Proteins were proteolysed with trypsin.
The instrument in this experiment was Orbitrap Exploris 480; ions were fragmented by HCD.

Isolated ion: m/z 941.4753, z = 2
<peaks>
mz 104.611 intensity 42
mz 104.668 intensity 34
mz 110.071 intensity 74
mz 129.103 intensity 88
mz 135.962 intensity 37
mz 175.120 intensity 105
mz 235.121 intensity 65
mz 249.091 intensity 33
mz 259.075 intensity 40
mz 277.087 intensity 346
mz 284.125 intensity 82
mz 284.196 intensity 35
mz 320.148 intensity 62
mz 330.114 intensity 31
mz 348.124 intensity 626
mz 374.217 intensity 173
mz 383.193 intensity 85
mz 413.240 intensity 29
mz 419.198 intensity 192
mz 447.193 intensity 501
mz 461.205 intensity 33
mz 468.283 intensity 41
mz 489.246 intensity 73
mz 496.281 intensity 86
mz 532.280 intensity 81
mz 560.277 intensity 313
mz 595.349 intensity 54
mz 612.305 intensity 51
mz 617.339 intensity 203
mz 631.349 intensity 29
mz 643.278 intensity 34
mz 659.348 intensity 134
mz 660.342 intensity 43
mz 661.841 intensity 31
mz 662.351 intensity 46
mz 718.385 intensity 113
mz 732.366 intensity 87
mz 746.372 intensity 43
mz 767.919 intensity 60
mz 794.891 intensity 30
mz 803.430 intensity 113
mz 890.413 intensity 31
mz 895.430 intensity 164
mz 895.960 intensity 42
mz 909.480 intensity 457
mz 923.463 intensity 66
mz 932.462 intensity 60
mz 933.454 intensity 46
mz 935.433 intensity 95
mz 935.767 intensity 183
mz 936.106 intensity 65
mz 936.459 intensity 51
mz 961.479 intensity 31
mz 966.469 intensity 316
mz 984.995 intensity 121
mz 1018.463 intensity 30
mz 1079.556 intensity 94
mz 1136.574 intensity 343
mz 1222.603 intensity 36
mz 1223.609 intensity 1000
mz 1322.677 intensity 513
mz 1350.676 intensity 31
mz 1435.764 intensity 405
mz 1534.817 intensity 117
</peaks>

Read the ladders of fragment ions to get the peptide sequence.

With m/z 941.4753 and charge 2+, the precursor has a neutral mass of 1880.936 Da.

In the y series, reading runs from the C-terminus and begins at water plus a proton (19.018):
y1 175.120: +156.102 = R
y3 374.217: +199.097 = a gap (could be A + Q, in either order)
y4 489.246: +115.029 = D
y5 617.339: +128.093 = K
y6 732.366: +115.027 = D
y7 895.430: +163.064 = Y
y8 966.469: +71.039 = A
y9 1079.556: +113.087 = L/I
y10 1136.574: +57.018 = G
y11 1223.609: +87.035 = S
y12 1322.677: +99.068 = V
y13 1435.764: +113.087 = L/I
y14 1534.817: +99.053 = V
What is left from the last y ion to MH+: 347.13 = a gap (residues unknown)

b series, read from the N-terminus, starting from a proton (1.007):
b2 277.087: +276.080 = a gap (could be E + M(+15.99), in either order)
b3 348.124: +71.037 = A
b4 447.193: +99.069 = V
b5 560.277: +113.084 = L/I
b6 659.348: +99.071 = V
b7 746.372: +87.024 = S

That gives [gap 276.080]AVLVSGLAYDKD[gap 199.097]R; these steps do not settle the rest. L is written for L/I.

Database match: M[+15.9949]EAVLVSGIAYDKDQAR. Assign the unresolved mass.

Gap 276.080 -> M[+15.9949]E (276.078)
Gap 199.097 -> QA (199.096)
Calculated mass 1880.930 Da; observed 1880.936 Da.

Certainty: almost certain
What each peak is: [(175.120, "y1"), (374.217, "y3"), (489.246, "y4"), (617.339, "y5"), (732.366, "y6"), (895.430, "y7"), (966.469, "y8"), (1079.556, "y9"), (1136.574, "y10"), (1223.609, "y11"), (612.305, "y11++"), (1322.677, "y12"), (661.841, "y12++"), (1435.764, "y13"), (718.385, "y13++"), (1534.817, "y14"), (767.919, "y14++"), (803.430, "y15++"), (277.087, "b2"), (348.124, "b3"), (447.193, "b4"), (560.277, "b5"), (659.348, "b6"), (746.372, "b7"), (259.075, "b2-H2O"), (284.125, "b3-CH4SO"), (330.114, "b3-H2O"), (383.193, "b4-CH4SO"), (496.281, "b5-CH4SO"), (595.349, "b6-CH4SO"), (249.091, "a2"), (419.198, "a4"), (532.280, "a5"), (631.349, "a6"), (909.480, "precursor-CH4SO++"), (284.196, "int. AVL"), (413.240, "int. EAVL")]